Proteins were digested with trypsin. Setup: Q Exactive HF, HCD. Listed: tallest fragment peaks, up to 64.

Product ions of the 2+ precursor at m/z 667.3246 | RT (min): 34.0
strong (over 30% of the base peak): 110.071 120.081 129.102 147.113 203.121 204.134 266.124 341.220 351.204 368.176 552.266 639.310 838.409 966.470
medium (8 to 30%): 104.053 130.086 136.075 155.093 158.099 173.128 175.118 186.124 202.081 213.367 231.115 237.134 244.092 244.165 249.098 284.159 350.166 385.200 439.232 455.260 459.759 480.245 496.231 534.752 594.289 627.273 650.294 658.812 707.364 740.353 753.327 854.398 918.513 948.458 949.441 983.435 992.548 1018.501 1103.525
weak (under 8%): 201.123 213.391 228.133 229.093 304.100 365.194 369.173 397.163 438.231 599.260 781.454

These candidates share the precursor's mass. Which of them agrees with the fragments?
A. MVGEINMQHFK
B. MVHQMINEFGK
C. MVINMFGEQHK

Choice B (MVHQMINEFGK).

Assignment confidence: 99%
Peak identities: 147.113 is y(1); 204.134 is y(2); 351.204 is y(3); 480.245 is y(4); 594.289 is y(5); 707.364 is y(6); 838.409 is y(7); 966.470 is y(8); 1103.525 is y(9); 552.266 is y(9)^2; 231.115 is b(2); 368.176 is b(3); 496.231 is b(4); 627.273 is b(5); 740.353 is b(6); 854.398 is b(7); 983.435 is b(8); 129.102 is y(1)-H2O; 130.086 is y(1)-NH3; 186.124 is y(2)-H2O; 948.458 is y(8)-H2O; 949.441 is y(8)-NH3; 350.166 is b(3)-H2O; 203.121 is a(2); 658.812 is precursor-NH3^2; 228.133 is internal-IN; 237.134 is internal-VH; 244.092 is internal-NE; 266.124 is internal-HQ; 365.194 is internal-VHQ; 397.163 is internal-HQM; 104.053 is imm M; 110.071 is imm H; 120.081 is imm F